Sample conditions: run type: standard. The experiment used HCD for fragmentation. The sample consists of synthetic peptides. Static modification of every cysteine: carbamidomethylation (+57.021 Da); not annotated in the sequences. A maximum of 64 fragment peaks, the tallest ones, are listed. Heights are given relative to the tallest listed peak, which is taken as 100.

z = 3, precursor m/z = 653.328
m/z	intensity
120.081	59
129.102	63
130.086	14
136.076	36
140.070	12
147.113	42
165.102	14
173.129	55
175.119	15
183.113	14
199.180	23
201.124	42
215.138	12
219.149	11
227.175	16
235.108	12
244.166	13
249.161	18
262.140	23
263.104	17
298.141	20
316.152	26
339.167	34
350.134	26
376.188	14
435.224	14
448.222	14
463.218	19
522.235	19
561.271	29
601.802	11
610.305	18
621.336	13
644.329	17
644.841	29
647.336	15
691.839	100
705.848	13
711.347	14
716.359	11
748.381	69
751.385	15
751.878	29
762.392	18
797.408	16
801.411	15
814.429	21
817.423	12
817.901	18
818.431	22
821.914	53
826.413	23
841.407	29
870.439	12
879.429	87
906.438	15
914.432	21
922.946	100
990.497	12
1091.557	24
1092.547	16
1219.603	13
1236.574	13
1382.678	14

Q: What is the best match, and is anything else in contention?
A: LSDFLYQTGDRITWDK
Confidence in the match: secure

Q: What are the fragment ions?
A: 691.839 y11++; 922.946 y15++; 879.429 y14++; 748.381 y12++; 129.102 y1-H2O; 120.081 imm F; 173.129 a2; 821.914 y13++; 201.124 b2; 147.113 y1; 136.076 imm Y; 350.134 internal-SDF; 316.152 b3; 1091.557 y9; 262.140 y2; 914.432 y15-NH3++; 298.141 b3-H2O; 463.218 b4; 610.305 y10++; 263.104 internal-DF; 644.329 y5-H2O; 801.411 y6-NH3; 906.438 b15++; 183.113 b2-H2O; 1382.678 y11; 130.086 y1-NH3; 376.188 internal-DFL; 448.222 y3; 435.224 a4; 1219.603 y10; 215.138 internal-IT; 235.108 internal-DF-CO; 990.497 y8; 870.439 y14-H2O++; 601.802 y10-NH3++

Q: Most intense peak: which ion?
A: m/z 691.839 corresponds to y11++, i.e. the last 11 residues (YQTGDRITWDK), charge 2+.

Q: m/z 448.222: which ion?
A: That's y3 at m/z 448.222, in other words the last 3 residues (WDK), charge 1+.